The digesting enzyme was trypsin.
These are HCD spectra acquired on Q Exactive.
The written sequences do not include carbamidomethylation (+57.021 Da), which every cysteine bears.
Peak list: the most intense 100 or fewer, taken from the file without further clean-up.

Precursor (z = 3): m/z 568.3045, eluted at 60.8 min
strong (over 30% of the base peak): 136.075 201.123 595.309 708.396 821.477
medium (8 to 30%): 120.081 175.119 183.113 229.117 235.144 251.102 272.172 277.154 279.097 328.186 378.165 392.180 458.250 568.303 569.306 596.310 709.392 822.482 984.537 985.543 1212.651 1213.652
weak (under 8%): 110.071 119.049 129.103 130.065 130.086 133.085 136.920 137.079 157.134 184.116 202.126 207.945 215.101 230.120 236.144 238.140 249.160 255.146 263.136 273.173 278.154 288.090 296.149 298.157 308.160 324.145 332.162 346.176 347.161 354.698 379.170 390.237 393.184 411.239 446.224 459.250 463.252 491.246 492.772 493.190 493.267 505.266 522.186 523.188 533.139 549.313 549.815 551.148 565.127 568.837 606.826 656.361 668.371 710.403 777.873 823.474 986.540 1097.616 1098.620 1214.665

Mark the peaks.
imm(Y) 136.075
y4+ 595.309
y6+ 821.477
a2+ 201.123
y5+ 708.396
YV-CO internal 235.144
b2+ 229.117
y7+ 984.537
y3+ 458.250
y2+ 272.172
DY-CO internal 251.102
precursor+++ 568.303
b3+ 392.180
y9+ 1212.651
DY internal 279.097
DYV internal 378.165
y7+ isotope 985.543
y4+ isotope 596.310
y6+ isotope 822.482
y1+ 175.119
y9+ isotope 1213.652
y5+ isotope 709.392
LY internal 277.154
VDL internal 328.186
y9++ 606.826
y4++ 298.157
y8+ 1097.616
imm(H) 110.071
imm(Y) isotope 137.079
y8+ isotope 1098.620
LY-CO internal 249.160
y7++ 492.772
DLYL internal 505.266
y6++ 411.239
y10++ 656.361
y8++ 549.313
a4+ 463.252
YV internal 263.136
DYVD internal 493.190
y7+ 2nd isotope 986.540
y3+ isotope 459.250
b2+ isotope 230.120
b3+ isotope 393.184
HW internal 324.145
b4+ 491.246
DYV internal isotope 379.170
y8++ isotope 549.815
a2+ isotope 202.126
y9+ 2nd isotope 1214.665
VD internal 215.101
YV-CO internal isotope 236.144
HW-CO internal 296.149
y2+ isotope 273.173
y5++ 354.698
LY internal isotope 278.154
y2-NH3+ 255.146
LYL internal 390.237

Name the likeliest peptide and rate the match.
* LDYVDLYLIHWPR - 0.99

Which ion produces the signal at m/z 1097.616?
m/z 1097.616 is assigned as y8+, that is, the last 8 residues (LYLIHWPR), charge 1+.